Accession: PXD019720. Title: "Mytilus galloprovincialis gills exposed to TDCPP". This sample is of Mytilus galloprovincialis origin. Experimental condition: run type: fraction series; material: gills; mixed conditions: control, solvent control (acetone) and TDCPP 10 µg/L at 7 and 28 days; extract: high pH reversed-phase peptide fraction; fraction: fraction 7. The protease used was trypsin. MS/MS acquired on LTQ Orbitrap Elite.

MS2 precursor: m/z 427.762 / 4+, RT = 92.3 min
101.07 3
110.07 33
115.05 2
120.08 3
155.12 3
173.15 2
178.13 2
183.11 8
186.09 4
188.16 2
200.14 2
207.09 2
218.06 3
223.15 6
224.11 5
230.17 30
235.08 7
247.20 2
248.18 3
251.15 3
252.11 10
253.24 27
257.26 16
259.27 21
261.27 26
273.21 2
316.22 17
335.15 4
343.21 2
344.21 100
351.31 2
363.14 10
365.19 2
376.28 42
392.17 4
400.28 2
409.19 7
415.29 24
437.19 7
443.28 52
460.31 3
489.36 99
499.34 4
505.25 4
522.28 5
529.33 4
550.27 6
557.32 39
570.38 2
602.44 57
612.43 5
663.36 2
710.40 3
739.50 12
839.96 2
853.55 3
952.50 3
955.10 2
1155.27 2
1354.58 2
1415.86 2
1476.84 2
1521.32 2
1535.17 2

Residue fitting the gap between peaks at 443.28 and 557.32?
With a residue mass of 114.04, asparagine (N) matches the gap of 114.04.

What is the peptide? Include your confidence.
[TMT6plex]-NVNLGQNHILK[TMT6plex] [very high, 99%]

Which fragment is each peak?
101.07  Imm-Q
110.07  Imm-H
186.09  int GQ
223.15  int HI-CO
224.11  int NH-CO
230.17  whole tag
251.15  int HI
252.11  int NH
316.22  a1
344.21  b1
365.19  int NHI
376.28  y1
415.29  a2
437.19  int GQNH
443.28  b2
489.36  y2
529.33  a3
557.32  b3
602.44  y3
710.40  b5-NH3
739.50  y4
853.55  y5
952.50  b7-NH3

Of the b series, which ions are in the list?
b1, b2 and b3.